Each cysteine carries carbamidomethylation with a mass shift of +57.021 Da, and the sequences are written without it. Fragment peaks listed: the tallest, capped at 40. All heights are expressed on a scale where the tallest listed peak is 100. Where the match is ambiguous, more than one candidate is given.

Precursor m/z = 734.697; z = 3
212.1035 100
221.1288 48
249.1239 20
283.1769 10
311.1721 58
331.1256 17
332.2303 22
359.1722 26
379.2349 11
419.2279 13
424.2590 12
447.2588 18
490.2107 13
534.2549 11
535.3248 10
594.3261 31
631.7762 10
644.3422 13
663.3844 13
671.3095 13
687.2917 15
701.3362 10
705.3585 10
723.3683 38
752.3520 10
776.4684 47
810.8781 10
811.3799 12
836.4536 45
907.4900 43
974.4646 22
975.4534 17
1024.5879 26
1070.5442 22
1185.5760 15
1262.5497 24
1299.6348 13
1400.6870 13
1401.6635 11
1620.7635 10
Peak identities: int. PNV (311.17), int. TND (331.13), y3+ (332.23), int. PNVI (424.26), y4+ (447.26), y5+ (594.33), int. PNVIGY (644.34), y6-H2O+ (705.36), y6+ (723.37), y14++ (810.88), y14++ isotope (811.38), y7+ (836.45), y8+ (907.49), y9+ (1070.54), y10+ (1185.58), y11+ (1299.63), y12+ (1400.69), y14+ (1620.76)
Match: SAPNVIGYTNDYALEFDGKK
Confidence in the match: 99%
Alternatives: none
PTMs: none
Formula: C99H148N24O33
Theoretical neutral mass: 2201.0641 Da
Intensity explained: 46%
Order not shown by the fragments: S1-I6, G7-Y8, G18-K20

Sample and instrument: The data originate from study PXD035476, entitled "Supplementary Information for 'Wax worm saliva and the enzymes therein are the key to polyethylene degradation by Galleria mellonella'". In terms of species, the sample is from Galleria mellonella. Recorded for this sample: material: saliva; time: larva; medium: beeswax. The digest was prepared with trypsin. Run on Q Exactive HF.